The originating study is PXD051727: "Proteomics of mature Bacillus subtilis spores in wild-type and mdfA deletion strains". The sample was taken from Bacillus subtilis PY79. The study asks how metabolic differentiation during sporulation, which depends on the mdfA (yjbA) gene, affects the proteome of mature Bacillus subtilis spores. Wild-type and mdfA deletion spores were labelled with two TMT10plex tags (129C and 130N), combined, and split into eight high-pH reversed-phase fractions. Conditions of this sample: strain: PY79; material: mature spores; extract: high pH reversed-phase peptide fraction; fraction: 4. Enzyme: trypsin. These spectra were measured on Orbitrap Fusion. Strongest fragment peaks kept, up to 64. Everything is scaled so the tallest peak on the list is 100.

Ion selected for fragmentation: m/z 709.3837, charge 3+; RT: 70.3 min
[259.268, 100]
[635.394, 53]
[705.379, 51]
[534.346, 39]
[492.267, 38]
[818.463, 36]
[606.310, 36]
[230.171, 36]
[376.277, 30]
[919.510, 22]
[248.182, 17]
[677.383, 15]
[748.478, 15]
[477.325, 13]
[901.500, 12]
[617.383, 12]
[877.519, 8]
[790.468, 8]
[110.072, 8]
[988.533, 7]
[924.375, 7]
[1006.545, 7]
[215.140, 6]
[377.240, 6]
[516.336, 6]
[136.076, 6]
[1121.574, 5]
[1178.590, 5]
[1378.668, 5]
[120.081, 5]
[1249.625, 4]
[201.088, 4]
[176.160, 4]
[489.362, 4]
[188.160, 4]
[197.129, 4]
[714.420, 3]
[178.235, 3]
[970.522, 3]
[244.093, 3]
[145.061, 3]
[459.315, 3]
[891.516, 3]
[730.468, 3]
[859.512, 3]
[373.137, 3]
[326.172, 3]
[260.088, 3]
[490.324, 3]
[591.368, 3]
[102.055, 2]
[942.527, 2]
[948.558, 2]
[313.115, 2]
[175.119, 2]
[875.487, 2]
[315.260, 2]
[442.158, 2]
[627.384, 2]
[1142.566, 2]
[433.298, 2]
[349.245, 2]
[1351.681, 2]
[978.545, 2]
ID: [+229.1629]-FN[+0.9840]NVLTSN[+0.9840]GAEITGTK[+229.1629]
Confidence in the match: 98%
Competing matches: none close
Mass error: -0.7 ppm
Share of listed intensity explained: 73%
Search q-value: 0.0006
Species: Bacillus subtilis
Neutral mass: 2125.129 Da
Matched peaks:
mz,ion
102.055,E immonium
120.081,F immonium
197.129,int LT-H2O
201.088,int AE
215.140,int LT
230.171,intact tag
244.093,int N[+0.9840]GA
260.088,int SN[+0.9840]G
349.245,a1
373.137,int N[+0.9840]GAE
376.277,y1
377.240,b1
459.315,y2-H2O
477.325,y2
492.267,b2
516.336,y3-H2O
534.346,y3
606.310,b3
617.383,y4-H2O
635.394,y4
677.383,a4
705.379,b4
730.468,y5-H2O
748.478,y5
790.468,a5
818.463,b5
859.512,y6-H2O
877.519,y6
891.516,a6
901.500,b6-H2O
919.510,b6
948.558,y7
978.545,a7
988.533,b7-H2O
1006.545,b7
1121.574,b8
1178.590,b9
1249.625,b10
1378.668,b11